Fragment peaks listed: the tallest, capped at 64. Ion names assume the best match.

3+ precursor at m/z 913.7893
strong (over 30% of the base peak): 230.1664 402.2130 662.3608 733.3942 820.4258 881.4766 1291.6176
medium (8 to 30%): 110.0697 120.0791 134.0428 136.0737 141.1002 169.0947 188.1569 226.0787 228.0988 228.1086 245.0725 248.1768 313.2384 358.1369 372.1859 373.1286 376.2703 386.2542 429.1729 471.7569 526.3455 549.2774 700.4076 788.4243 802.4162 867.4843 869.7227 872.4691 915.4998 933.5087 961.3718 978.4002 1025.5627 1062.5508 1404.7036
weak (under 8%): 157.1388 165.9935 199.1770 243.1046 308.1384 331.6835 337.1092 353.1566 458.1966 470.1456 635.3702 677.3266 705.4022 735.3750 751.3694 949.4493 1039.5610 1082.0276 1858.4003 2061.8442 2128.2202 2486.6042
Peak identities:
134.04  y1 +D
978.40  y9
402.21  b2 +[TMT6plex]-GD
549.28  b3 +F
662.36  b4 +L
733.39  b5 +A
820.43  b6 +S
933.51  b7 +L
1062.55  b8 +E
1291.62  b10 +ND
1404.70  b11 +I
881.48  b12(2+) +K[TMT6plex]
245.07  y2-H2O
373.13  y3-H2O
961.37  y9-NH3
802.42  b6-H2O
915.50  b7-H2O
872.47  b12-H2O(2+)
705.40  a5
141.10  internal PA-CO
169.09  internal PA
243.10  internal NQ
526.35  internal K[TMT6plex]PA
700.41  internal NDIK[TMT6plex]
120.08  imm F
230.17  tag ion
Match: [TMT6plex]-GDFLASLENDIK[TMT6plex]PAFGTNQED
Match confidence: confident, 99%
Chemical formula: C115[13C]8H189N27[15N]2O41
Bonds covered: 11 of 20
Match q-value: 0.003
Source protein: Vesicle-fusing ATPase (Nsf, P46460)
Location: 478-498
Measured neutral mass: 2738.346 Da

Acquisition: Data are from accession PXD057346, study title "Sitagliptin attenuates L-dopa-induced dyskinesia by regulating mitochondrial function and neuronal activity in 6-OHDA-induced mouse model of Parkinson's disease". Sample species: Mus musculus. Experimental condition: run type: fraction series; material: striatum; mixed conditions: vehicle + L-dopa and sitagliptin + L-dopa; fraction: fraction 01. The peptides result from digestion with trypsin. Instrument: Orbitrap Exploris 240 (fragmentation by HCD).